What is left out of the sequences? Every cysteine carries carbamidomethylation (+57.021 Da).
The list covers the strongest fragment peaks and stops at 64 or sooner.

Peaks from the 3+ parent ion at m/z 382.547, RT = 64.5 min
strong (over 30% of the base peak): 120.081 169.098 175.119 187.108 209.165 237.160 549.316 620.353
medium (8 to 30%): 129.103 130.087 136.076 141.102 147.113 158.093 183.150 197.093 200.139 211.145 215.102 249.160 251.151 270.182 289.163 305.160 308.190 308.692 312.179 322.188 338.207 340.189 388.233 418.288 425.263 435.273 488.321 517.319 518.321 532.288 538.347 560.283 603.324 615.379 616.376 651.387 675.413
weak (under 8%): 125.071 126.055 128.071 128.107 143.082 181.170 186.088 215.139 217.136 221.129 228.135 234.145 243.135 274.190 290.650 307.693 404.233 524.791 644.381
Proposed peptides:
#1 PLEMHIIHR | 99%
Elemental formula: C51H84N16O12S | Monoisotopic mass: 1144.6175 Da | Share of listed intensity explained: 18% | Taxon: Bombyx mori | Observed mass: 1144.619 Da
Peaks accounted for:
y(1)-NH3: 158.09
y(1): 175.12
a(2): 183.15
b(2): 211.15
y(2): 312.18
y(5)²⁺: 338.21
b(3): 340.19
y(3): 425.26
y(8)²⁺: 524.79
y(4): 538.35
y(5): 675.41

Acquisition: The sample comes from Bombyx mori. Recorded for this sample: material: whole animal; time: pupa, day 3 post-pupation; stage: pupa. The proteins had been digested by trypsin. Acquired on Orbitrap Exploris 480 with HCD.